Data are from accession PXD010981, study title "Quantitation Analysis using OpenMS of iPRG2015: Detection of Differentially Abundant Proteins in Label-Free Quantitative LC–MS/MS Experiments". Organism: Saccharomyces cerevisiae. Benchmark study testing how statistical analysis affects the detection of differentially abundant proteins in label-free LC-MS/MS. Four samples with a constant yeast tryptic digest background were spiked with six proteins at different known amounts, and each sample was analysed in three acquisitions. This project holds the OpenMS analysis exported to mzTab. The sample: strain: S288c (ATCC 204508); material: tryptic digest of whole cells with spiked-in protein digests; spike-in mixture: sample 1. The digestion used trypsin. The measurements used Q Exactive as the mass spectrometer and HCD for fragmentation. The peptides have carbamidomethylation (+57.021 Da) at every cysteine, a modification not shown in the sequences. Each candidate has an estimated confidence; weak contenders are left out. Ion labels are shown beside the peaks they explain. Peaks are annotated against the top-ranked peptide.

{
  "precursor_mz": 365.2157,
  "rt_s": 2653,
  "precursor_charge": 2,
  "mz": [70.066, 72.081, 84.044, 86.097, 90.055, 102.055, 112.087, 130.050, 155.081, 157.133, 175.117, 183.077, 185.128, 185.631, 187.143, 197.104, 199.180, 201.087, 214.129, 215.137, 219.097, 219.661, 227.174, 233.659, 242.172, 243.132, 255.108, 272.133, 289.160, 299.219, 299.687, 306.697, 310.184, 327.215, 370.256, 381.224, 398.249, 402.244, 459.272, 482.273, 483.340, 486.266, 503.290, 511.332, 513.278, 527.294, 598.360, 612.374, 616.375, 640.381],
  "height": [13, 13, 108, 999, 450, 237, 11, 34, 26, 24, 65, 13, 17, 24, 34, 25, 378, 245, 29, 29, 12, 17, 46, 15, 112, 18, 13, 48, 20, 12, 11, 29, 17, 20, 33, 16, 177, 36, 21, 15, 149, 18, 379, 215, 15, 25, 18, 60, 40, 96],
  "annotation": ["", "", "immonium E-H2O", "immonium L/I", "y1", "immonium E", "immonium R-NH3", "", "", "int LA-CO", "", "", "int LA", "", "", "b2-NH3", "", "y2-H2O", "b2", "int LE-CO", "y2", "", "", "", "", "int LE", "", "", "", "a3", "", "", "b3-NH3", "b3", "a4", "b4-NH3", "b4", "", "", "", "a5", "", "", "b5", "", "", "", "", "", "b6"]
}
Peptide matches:
- GRLALEA [very likely, 95%]
Modifications: none; Chemical formula: C31H56N10O10; Monoisotopic mass: 728.4181 Da; Intensity explained: 66%; Cleavages seen: 5 of 6; Protein match: Large ribosomal subunit protein eL32 (RPL32, P38061); Taxon: Saccharomyces cerevisiae; Precursor neutral mass: 728.417 Da